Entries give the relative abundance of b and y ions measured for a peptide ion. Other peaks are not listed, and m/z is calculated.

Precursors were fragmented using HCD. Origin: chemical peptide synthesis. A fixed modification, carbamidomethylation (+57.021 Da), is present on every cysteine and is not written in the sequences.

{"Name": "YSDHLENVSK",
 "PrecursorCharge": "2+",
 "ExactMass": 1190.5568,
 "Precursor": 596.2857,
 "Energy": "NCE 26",
 "m_z": [147.113,234.145,251.103,333.213,366.130,413.725,447.256,471.238,503.188,514.754,523.233,576.299,616.273,689.383,745.315,826.442,859.358,941.469,958.427,1045.458],
 "I": [360,869,160,100,100,559,140,669,200,999,90,390,360,410,210,260,290,360,669,320],
 "ann": ["y1","y2","b2","y3","b3","y7++","y4","y8++","b4","y9++","b9++","y5","b5","y6","b6","y7","b7","y8","b8","b9"]}

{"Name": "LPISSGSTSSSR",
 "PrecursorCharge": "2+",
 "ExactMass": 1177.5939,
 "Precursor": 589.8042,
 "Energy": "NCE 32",
 "m_z": [175.119,211.144,324.228,349.183,411.260,436.215,484.736,533.262,537.263,624.295,681.316,768.348,855.380,968.464,1065.517],
 "I": [20,599,70,20,50,30,20,679,40,60,200,280,999,350,80],
 "ann": ["y1","b2","b3","y3","b4","y4","y10++","y11++","y5","y6","y7","y8","y9","y10","y11"]}

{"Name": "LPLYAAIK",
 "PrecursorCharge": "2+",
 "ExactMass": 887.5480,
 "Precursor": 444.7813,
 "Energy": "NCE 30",
 "m_z": [147.113,211.144,260.197,324.228,331.234,388.239,402.271,565.334,629.366,678.419,775.471],
 "I": [70,150,30,10,30,999,60,270,50,300,260],
 "ann": ["y1","b2","y2","b3","y3","y7++","y4","y5","b6","y6","y7"]}

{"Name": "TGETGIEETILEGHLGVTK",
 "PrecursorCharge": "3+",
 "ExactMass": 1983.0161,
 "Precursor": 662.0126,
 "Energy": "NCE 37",
 "m_z": [147.113,159.076,248.160,288.119,327.700,347.229,356.211,389.167,404.250,420.732,446.188,477.274,517.334,533.816,559.272,584.340,648.862,654.393,688.315,711.415,769.925,817.357,840.457,953.541,1066.625,1167.673,1296.716,1425.758],
 "I": [180,999,350,539,30,40,60,100,380,30,80,100,330,50,50,40,20,180,20,589,20,20,549,699,210,230,110,100],
 "ann": ["y1","b2","y2","b3","y6++","y3","y7++","b4","y4","y8++","b5","y9++","y5","y10++","b6","y11++","y12++","y6","b7","y7","y14++","b8","y8","y9","y10","y11","y12","y13"]}

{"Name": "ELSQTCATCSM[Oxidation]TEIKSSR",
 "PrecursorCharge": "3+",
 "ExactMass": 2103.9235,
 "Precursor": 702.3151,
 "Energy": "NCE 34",
 "m_z": [175.119,243.134,262.151,349.183,477.278,527.763,590.362,607.779,658.303,693.821,719.405,773.837,820.452,824.360,931.906,967.488,1054.520,1214.550,1315.598,1386.635],
 "I": [440,470,270,879,729,460,589,669,999,999,400,719,569,769,340,260,559,390,420,190],
 "ann": ["y1","b2","y2","y3","y4","y9++","y5","y10++","y11++","y12++","y6","y13++","y7","y14++","y16++","y8","y9","y10","y11","y12"]}

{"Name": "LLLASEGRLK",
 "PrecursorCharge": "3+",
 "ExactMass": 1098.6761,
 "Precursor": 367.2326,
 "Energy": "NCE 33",
 "m_z": [147.113,227.175,237.163,260.197,301.685,345.201,380.719,416.298,437.261,473.319,602.362,689.394,760.431,873.515],
 "I": [80,240,20,40,30,160,120,30,40,420,280,999,899,70],
 "ann": ["y1","b2","y4++","y2","y5++","y6++","y7++","y3","y8++","y4","y5","y6","y7","y8"]}

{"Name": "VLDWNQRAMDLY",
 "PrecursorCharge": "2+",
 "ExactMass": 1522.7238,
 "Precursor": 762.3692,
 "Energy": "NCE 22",
 "m_z": [182.081,213.160,295.165,328.187,410.192,492.257,514.266,541.233,557.777,598.779,612.270,615.290,628.309,656.293,671.832,712.835,756.367,768.371,896.429,912.469,983.506,1010.472,1114.546,1196.552,1229.573,1311.579,1342.657,1424.663],
 "I": [130,230,210,170,90,50,40,40,50,50,40,999,50,50,470,50,40,90,110,80,100,190,270,150,370,390,80,10],
 "ann": ["y1","b2","y2","b3","y3","b8++","b4","y4","b9++","y9++","y5","b10++","b5","y10++","b11++","y11++","b6","y6","y7","b7","b8","y8","b9","y9","b10","y10","b11","y11"]}

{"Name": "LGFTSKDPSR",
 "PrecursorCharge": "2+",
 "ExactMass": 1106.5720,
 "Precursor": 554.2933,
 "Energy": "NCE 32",
 "m_z": [171.113,175.119,301.666,318.181,345.182,359.204,395.706,419.229,469.241,474.231,497.751,506.261,602.326,634.356,689.358,749.383,790.405,937.474,994.495],
 "I": [60,100,20,70,40,999,200,40,220,140,350,10,120,20,290,230,250,40,60],
 "ann": ["b2","y1","y5++","b3","y6++","y3","y7++","b4","y8++","y4","y9++","b5","y5","b6","y6","b7","y7","y8","y9"]}

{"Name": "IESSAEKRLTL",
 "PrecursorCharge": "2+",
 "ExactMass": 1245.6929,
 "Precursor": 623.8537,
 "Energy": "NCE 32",
 "m_z": [233.150,243.134,330.166,415.758,451.241,459.274,502.335,502.790,507.783,558.306,567.312,630.430,759.472,830.509,901.474,917.541,1004.573,1115.605,1133.616],
 "I": [40,410,70,70,30,100,70,569,20,250,699,200,170,140,30,200,999,50,190],
 "ann": ["y2","b2","b3","y7++","b8++","y8++","y4","y9++","b9++","b10++","y10++","y5","y6","y7","b8","y8","y9","b10","y10"]}

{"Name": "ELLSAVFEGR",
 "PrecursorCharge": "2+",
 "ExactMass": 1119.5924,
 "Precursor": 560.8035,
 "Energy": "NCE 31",
 "m_z": [175.119,232.140,243.134,304.164,356.218,361.183,383.198,439.740,443.250,496.282,508.251,514.287,607.320,678.357,765.389,878.473],
 "I": [50,130,500,20,60,110,40,30,20,50,509,20,470,440,999,519],
 "ann": ["y1","y2","b2","y5++","b3","y3","y7++","y8++","b4","y9++","y4","b5","y5","y6","y7","y8"]}